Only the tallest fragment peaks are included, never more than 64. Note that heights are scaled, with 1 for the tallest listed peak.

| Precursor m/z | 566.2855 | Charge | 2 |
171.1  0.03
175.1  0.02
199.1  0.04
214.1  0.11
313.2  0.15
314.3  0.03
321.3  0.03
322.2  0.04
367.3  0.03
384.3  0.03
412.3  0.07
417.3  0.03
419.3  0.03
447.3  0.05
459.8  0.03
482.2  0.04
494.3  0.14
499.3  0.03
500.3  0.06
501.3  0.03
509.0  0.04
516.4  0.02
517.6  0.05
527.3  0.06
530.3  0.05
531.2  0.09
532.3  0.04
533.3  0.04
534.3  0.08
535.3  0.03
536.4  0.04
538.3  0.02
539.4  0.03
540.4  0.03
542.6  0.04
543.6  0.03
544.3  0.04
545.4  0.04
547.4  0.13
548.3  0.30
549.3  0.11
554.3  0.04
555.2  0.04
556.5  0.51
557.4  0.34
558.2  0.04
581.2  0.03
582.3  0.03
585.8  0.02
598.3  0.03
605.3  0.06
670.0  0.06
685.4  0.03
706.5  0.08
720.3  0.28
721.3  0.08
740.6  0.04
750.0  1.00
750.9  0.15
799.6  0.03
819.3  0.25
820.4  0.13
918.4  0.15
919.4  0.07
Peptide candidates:
  VNVVDASGNEK: 99%
Molecular formula: C46H78N14O19
Mass error: -0.3 ppm
Protein match: Glutaredoxin (CGI_10021265, K1RAU4)
Protein's organism: Magallana gigas
Neutral mass: 1130.556 Da
Residues the ladder does not order: V1-N2, G8-K11
Fragment annotation:
214.1	b2
313.2	b3
384.3	a4
412.3	b4
447.3	y4
499.3	a5
527.3	b5
534.3	y5
535.3	y5 isotope
581.2	b6-NH3
598.3	b6
605.3	y6
685.4	b7
720.3	y7
721.3	y7 isotope
819.3	y8
820.4	y8 isotope
918.4	y9
919.4	y9 isotope

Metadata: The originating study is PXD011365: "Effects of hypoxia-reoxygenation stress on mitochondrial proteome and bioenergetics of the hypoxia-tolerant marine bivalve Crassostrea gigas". The sample comes from Magallana gigas. Digest: trypsin. Fragment tolerance: 0.5 m/z.